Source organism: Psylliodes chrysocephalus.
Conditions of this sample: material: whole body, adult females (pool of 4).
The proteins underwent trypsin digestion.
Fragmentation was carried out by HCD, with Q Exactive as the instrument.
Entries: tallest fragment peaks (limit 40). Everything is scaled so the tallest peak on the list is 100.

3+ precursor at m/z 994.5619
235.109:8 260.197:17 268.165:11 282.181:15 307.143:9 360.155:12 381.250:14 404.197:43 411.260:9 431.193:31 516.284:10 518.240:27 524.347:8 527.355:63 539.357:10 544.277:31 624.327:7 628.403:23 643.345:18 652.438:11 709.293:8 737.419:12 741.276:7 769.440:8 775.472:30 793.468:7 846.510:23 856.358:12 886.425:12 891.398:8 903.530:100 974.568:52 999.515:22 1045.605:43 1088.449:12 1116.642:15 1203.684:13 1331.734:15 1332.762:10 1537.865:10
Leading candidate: DFPAIVNEIKPSILIGASAAAGAFTPAVLK, 99%
PTMs: none | Formula: C139H225N33O39 | Calculated monoisotopic mass: 2980.6637 Da | Share of listed intensity explained: 77% | Cleavages seen: 18 of 29 | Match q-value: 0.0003 | Protein match: Malic enzyme (PSYICH_LOCUS2611, A0A9P0CCI7) | Residues: 400-429 | Residues whose order the peaks leave open: D1-P3, N7-E8, K10-L14, G16-A17, P26-V28, L29-K30
Peak assignments:
* 235.109 = a2+
* 260.197 = y2+
* 268.165 = internal PAV
* 282.181 = internal PAI
* 360.155 = b3+
* 381.250 = internal PAIV
* 411.260 = internal PSIL
* 431.193 = b4+
* 516.284 = a5+
* 524.347 = internal PSILI
* 527.355 = y5+
* 544.277 = b5+
* 628.403 = y6+
* 643.345 = b6+
* 769.440 = b14++
* 775.472 = y7+
* 846.510 = y8+
* 886.425 = b8+
* 903.530 = y9+
* 974.568 = y10+
* 999.515 = b9+
* 1045.605 = y11+
* 1116.642 = y12+
* 1203.684 = y13+
* 1331.734 = y15+
* 1537.865 = b14+